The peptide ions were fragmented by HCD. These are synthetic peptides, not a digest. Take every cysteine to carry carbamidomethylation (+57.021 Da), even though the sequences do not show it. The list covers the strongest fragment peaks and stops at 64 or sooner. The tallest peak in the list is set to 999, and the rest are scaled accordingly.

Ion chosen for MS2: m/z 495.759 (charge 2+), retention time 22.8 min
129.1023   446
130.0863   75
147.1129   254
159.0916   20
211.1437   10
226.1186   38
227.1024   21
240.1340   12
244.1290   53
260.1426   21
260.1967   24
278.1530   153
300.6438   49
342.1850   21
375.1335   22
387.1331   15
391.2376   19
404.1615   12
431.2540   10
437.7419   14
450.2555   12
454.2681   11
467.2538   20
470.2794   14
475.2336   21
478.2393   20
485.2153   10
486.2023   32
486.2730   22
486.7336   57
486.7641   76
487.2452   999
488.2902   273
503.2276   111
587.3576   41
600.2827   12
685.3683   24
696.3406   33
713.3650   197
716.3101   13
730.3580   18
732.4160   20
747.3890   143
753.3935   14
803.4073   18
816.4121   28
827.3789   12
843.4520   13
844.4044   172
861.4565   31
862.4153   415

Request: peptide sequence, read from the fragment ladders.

The precursor's neutral mass is 989.503 Da, given m/z 495.759 and charge 2+.

y ions: C-terminus first, starting mass water plus a proton (19.018):
y1 147.1129: +128.0951 = K
y2 278.1530: +131.0401 = M
y3 391.2376: +113.0846 = L/I
y4 488.2902: +97.0526 = P
y5 587.3576: +99.0674 = V
y6 747.3890: +160.0314 = C(+57.02)
y7 862.4153: +115.0263 = D
Mass difference, last y ion to MH+: 128.10 = K

Reading the b ions from the N-terminus, with a proton (1.007) as the start:
b2 244.1290: +243.1217 = a gap (could be D + K, or R + S, in either order)
b3 404.1615: +160.0325 = C(+57.02)
b4 503.2276: +99.0661 = V
b5 600.2827: +97.0551 = P
b6 713.3650: +113.0823 = L/I
b7 844.4044: +131.0394 = M
What remains between the final b ion and the whole peptide (MH+, less water)? 128.10 = K

With a calculated mass of 989.504 Da, KDCVPLMK is the matched peptide. The mass differences alone cannot distinguish L from I.

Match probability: 0.99
Marked peaks:
147.11: y1
278.15: y2
391.24: y3
488.29: y4
587.36: y5
747.39: y6
862.42: y7
244.13: b2
404.16: b3
503.23: b4
600.28: b5
300.64: b5++
713.37: b6
844.40: b7
129.10: y1-H2O
130.09: y1-NH3
260.14: y2-H2O
470.28: y4-H2O
730.36: y6-NH3
226.12: b2-H2O
227.10: b2-NH3
387.13: b3-NH3
485.22: b4-H2O
486.20: b4-NH3
696.34: b6-NH3
827.38: b7-NH3
475.23: a4
685.37: a6
816.41: a7
487.25: precursor-NH3++
211.14: internal PL
342.19: internal PLM
375.13: internal DCV